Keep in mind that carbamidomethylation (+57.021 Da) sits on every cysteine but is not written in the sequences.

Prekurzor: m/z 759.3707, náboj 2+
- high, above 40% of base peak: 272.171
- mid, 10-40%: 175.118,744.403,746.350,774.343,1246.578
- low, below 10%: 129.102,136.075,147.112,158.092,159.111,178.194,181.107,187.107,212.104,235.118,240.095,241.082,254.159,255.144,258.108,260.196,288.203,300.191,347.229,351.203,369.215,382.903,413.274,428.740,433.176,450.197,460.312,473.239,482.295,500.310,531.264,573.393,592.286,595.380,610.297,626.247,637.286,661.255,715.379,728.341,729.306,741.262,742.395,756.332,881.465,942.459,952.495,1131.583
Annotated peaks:
y1	175.118
y2	272.171
y6	744.403
y7	881.465
y8	952.495
b6	637.286
b7	774.343
b11	1246.578
y1-NH3	158.092
y2-H2O	254.159
y2-NH3	255.144
b7-H2O	756.332
a7	746.350
internal HP	235.118
internal PLFD	473.239
Y immonium	136.075
Suggested sequence: LSDSYAHPLFDPR, fairly confident
Molecular formula: C69H100N18O21
Monoisotopic mass: 1516.7310 Da
Mass error: -2.8 ppm
Cleavages seen: 5 of 12
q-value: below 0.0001
Measured neutral mass: 1516.727 Da

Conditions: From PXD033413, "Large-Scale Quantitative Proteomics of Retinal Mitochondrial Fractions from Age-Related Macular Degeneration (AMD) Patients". Source species: Homo sapiens. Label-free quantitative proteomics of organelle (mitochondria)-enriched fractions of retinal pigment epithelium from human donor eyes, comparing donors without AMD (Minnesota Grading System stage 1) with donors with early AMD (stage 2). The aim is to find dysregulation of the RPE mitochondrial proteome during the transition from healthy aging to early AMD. Recorded for this sample: material: retinal pigment epithelium, organelle-enriched fraction; clinical group: early AMD (Minnesota Grading System stage 2). The proteins were cleaved with trypsin. The mass spectrometer was Orbitrap Fusion Lumos.